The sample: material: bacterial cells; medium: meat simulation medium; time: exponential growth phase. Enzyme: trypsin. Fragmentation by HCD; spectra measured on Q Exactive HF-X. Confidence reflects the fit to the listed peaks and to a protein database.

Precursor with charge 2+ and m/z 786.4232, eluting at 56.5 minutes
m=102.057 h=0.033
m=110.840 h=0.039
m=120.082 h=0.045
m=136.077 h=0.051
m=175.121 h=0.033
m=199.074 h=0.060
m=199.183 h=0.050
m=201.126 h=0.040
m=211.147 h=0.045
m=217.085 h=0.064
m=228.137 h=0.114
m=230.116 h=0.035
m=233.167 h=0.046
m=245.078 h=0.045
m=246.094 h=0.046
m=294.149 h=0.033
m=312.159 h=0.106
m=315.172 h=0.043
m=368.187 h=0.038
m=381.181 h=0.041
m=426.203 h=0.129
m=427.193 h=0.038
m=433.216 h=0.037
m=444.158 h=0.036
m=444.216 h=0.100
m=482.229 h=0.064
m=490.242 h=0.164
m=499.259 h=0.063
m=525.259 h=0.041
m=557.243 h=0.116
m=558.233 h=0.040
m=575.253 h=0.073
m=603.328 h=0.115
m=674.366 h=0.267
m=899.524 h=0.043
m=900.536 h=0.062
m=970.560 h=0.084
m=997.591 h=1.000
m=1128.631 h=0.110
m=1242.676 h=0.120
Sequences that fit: {"ESINMPLIALGGSNR": "99%"}
Mods: none
Formula: C66H114N20O22S
Calculated mass: 1570.8137 Da
Precursor error: +11.5 ppm
Matched intensity: 79%
Bond coverage: 10 of 14
Measured neutral mass: 1570.832 Da
Stretches of unproven order: E1-S2, G12-N14
Fragment ions:
a1	102.057
y1	175.121
b2-H2O	199.074
int SI	201.126
int PL	211.147
b2	217.085
int IN	228.137
int NM	246.094
b3-H2O	312.159
int SIN	315.172
b4-H2O	426.203
y4	433.216
b4	444.216
y5	490.242
b5-H2O	557.243
b5-NH3	558.233
b5	575.253
y6	603.328
y7	674.366
y9	900.536
y10	997.591
y11	1128.631
y12	1242.676